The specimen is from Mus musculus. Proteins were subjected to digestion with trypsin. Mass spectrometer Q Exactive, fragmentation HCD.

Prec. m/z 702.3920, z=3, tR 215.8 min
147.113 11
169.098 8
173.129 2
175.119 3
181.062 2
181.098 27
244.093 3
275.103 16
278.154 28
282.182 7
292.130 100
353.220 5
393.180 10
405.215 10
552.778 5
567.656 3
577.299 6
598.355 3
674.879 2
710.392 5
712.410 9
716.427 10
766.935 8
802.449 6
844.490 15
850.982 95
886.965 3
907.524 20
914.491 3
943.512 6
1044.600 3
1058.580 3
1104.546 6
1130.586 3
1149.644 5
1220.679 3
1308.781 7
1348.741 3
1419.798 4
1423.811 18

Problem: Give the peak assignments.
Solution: 147.113 = y1 +K | 278.154 = y2 +M | 393.180 = y3 +D | 577.299 = y5 +AI | 1149.644 = y10 | 1220.679 = y11 +A | 1348.741 = y12 +Q | 674.879 = y12 2+ | 710.392 = y13 2+ +A | 766.935 = y14 2+ +L | 802.449 = y15 2+ +A | 850.982 = y16 2+ +P | 567.656 = y16 3+ | 907.524 = y17 2+ +I | 292.130 = b2 +YQ | 405.215 = b3 +I | 275.103 = b2-NH3 | 169.098 = internal-PA | 282.182 = internal-IPA | 353.220 = internal-PALA

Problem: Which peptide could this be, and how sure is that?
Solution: YQIPALAQAGFRVLAIDMK [0.99]